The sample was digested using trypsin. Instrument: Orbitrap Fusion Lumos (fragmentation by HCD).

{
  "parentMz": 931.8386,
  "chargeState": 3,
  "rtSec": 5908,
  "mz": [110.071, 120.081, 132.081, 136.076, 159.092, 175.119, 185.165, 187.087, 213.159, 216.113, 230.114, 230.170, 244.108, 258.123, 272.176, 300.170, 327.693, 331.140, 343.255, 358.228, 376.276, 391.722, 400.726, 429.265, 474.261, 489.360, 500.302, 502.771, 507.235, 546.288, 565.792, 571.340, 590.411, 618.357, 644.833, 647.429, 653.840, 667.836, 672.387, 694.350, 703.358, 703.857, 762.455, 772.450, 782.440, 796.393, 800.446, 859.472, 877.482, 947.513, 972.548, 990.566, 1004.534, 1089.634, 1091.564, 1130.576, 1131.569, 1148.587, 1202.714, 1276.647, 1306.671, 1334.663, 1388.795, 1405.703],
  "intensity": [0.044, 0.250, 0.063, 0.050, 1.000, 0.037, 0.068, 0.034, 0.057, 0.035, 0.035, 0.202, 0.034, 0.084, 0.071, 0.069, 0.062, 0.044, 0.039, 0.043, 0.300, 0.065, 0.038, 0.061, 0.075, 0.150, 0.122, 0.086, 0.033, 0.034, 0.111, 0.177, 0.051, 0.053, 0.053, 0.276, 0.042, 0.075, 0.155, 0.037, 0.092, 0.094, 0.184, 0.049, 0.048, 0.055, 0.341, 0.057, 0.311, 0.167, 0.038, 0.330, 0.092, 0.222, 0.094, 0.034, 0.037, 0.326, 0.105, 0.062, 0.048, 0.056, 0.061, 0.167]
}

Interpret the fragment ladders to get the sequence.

The neutral mass is 2792.494 Da for the 3+ precursor at m/z 931.8386.

We read the y series from the C-terminus, starting from water plus a proton (19.018):
y1 376.276: +357.258 = K(+229.16)
y2 489.360: +113.084 = L/I
y3 590.411: +101.051 = T
y4 647.429: +57.018 = G
y5 762.455: +115.026 = possibly D
y6 877.482: +115.027 = D
y7 990.566: +113.084 = L/I
y8 1089.634: +99.068 = V
y9 1202.714: +113.080 = L/I
y10 1388.795: +186.081 = W
MH+ - last y ion: 1404.71 = a gap of unknown composition

b ions, from the N-terminus, starting at a proton (1.007):
b1 358.228: +357.221 = Q with the terminal +229.16
b2 429.265: +71.037 = A
b3 500.302: +71.037 = A
b4 571.340: +71.038 = A
b5 672.387: +101.047 = T
b6 800.446: +128.059 = Q
b7 947.513: +147.067 = F
b8 1004.534: +57.021 = G
b9 1091.564: +87.030 = S
b10 1148.587: +57.023 = G
b11 1334.663: +186.076 = W
b12 1405.703: +71.040 = A

Putting the steps together: (+229.16)-QAAATQFGSGWAWLVLD{115.026}GTLK(+229.16). This is not a full sequence. L is written for L/I.

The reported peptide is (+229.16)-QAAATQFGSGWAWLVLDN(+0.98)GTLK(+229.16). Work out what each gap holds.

N(+0.98) weighs 115.027, for the gap of 115.026.
Whole peptide: calculated 2792.490 Da, measured 2792.494.

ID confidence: 99%
Labelled peaks: F immonium 120.08; W immonium 159.09; internal LV-CO 185.17; internal LV 213.16; internal GW-CO 216.11; internal TQ 230.11; cleaved tag 230.17; internal GW 244.11; internal WA 258.12; internal WL-CO 272.18; internal WL 300.17; internal SGW 331.14; b1+ 358.23; y1+ 376.28; b2+ 429.27; y2+ 489.36; b3+ 500.30; b4+ 571.34; y3+ 590.41; y4+ 647.43; b5+ 672.39; y5+ 762.46; a6+ 772.45; b6-H2O+ 782.44; b6+ 800.45; y6-H2O+ 859.47; y6+ 877.48; b7+ 947.51; y7-H2O+ 972.55; y7+ 990.57; b8+ 1004.53; y8+ 1089.63; b9+ 1091.56; b10-H2O+ 1130.58; b10-NH3+ 1131.57; b10+ 1148.59; y9+ 1202.71; a11+ 1306.67; b11+ 1334.66; y10+ 1388.80; b12+ 1405.70